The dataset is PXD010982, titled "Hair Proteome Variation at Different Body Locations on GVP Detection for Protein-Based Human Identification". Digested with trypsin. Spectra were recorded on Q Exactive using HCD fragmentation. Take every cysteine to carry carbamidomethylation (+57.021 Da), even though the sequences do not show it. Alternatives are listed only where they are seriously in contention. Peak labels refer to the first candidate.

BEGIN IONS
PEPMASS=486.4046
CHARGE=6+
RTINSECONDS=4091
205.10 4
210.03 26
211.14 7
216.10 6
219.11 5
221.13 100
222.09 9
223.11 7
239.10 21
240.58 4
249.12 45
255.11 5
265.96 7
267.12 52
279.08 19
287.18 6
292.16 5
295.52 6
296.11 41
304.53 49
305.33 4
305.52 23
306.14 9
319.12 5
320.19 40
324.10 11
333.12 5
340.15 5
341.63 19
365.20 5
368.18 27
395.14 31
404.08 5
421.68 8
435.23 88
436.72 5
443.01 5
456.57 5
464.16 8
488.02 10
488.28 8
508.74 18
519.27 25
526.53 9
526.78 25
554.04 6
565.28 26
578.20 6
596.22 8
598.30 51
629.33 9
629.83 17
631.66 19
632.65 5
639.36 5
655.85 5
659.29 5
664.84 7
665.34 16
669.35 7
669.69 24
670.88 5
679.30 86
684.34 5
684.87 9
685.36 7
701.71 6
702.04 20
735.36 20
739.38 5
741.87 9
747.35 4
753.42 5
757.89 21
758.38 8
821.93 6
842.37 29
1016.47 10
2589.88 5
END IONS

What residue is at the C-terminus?
R (arginine).

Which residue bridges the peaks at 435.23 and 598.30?
A gap of 163.07 fits tyrosine (Y), residue mass 163.06.

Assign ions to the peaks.
435.23: y(3) +PYR, 598.30: y(4) +Y, 735.36: y(5) +H, 368.18: y(5)^2, 436.72: y(6)^2 +H, 1016.47: y(8) +SG, 508.74: y(8)^2, 565.28: y(9)^2 +I, 629.33: y(10)^2 +K, 664.84: y(11)^2 +A, 757.89: y(12)^2 +W, 821.93: y(13)^2 +K, 631.66: y(15)^3 +SY, 669.35: y(16)^3 +L, 701.71: y(17)^3 +P, 324.10: b(2) +CY, 395.14: b(3) +A, 596.22: b(6) +SGG, 655.85: y(11)-H2O^2, 464.16: b(4)-H2O, 578.20: b(6)-H2O, 296.11: a(2), 216.10: int. ASG

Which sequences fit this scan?
CYASGGSQPLSYKWAKISGHHYPYR [0.99]

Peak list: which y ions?
y3, y4, y5, y6, y8, y9, y10, y11, y12, y13, y15, y16 and y17.